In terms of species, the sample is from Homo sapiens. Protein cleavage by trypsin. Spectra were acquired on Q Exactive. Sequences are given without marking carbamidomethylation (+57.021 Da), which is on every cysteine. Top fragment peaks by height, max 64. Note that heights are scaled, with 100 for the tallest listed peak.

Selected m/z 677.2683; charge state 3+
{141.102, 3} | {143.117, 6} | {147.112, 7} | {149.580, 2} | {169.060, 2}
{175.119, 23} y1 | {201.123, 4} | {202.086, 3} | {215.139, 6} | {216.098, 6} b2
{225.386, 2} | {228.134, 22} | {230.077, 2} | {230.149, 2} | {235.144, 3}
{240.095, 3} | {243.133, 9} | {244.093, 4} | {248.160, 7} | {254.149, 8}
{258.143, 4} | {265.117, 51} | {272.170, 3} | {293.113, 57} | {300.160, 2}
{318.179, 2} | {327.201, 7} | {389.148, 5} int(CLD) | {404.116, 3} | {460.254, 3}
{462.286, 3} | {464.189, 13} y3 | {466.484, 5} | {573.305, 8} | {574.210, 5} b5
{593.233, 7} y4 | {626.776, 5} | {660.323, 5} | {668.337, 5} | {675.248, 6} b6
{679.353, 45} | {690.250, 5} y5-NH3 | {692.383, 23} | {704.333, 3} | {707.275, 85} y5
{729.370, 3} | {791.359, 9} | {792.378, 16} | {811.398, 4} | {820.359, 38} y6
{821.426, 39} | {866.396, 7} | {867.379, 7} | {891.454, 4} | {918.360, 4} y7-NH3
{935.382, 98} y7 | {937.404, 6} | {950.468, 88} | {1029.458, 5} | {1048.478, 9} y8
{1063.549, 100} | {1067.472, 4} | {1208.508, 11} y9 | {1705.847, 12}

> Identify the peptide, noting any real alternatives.
TNDDQTM(ox)CLDINECER
Match confidence: 0.99
Also possible: n/a